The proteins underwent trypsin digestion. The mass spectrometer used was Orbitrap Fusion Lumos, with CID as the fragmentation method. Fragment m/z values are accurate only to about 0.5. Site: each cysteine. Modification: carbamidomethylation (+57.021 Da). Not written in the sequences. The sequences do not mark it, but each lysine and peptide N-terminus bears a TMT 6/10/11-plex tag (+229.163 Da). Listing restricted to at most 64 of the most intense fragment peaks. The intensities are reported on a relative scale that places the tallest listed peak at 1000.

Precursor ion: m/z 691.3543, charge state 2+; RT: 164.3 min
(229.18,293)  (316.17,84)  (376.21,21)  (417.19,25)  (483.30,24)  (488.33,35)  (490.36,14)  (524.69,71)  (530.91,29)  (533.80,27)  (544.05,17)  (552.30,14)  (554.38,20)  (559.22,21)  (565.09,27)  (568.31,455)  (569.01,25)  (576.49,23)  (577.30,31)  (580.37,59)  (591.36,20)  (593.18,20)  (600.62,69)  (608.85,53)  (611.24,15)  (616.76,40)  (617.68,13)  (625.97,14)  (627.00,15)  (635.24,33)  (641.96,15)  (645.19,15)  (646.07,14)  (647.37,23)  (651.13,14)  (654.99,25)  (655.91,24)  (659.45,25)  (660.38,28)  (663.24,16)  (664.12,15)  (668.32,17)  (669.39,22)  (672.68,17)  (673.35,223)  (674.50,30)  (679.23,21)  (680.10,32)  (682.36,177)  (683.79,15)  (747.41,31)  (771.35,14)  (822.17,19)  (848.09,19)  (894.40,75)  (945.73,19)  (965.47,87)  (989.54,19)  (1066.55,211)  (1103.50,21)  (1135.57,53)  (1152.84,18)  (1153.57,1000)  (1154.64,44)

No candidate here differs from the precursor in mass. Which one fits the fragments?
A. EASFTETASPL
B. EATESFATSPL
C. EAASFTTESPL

Result: B, EATESFATSPL.

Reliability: secure, 99%
Identified fragments:
y2 229.18
y3 316.17
y4 417.19
y5 488.33
b4 660.38
prec-H2O 2+ 682.36
b5 747.41
b6 894.40
b7 965.47
b8 1066.55
b9-H2O 1135.57
b9 1153.57
b9 13C 1154.64